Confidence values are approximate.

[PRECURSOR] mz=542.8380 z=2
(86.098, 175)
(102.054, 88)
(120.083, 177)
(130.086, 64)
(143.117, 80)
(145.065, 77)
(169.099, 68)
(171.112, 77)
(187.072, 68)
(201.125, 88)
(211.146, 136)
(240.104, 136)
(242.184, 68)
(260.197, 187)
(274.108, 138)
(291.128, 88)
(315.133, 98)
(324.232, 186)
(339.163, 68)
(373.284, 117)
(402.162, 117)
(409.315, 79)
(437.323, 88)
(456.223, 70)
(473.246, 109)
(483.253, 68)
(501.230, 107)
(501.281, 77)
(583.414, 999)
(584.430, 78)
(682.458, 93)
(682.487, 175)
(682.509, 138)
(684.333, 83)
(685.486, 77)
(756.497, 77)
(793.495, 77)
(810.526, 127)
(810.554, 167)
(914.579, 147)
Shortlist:
1) LGMTVPLILK [very strong, 98%]
PTMs: none
Calculated mass: 1083.6726 Da
Intensity explained: 41%
Order not shown by the fragments: L1-G2, M3-T4, P6-L7, L9-K10
Ion assignments:
- y2, 260.197
- y3, 373.284
- y5, 583.414
- y6, 682.487
- y8, 914.579
- b2, 171.112
- y1-NH3, 130.086
- y2-H2O, 242.184
- a2, 143.117
- Imm-L/I, 86.098

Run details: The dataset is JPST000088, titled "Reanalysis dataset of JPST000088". The material is from Homo sapiens. The peptides come from proteins digested with trypsin. Recorded on TripleTOF 5600.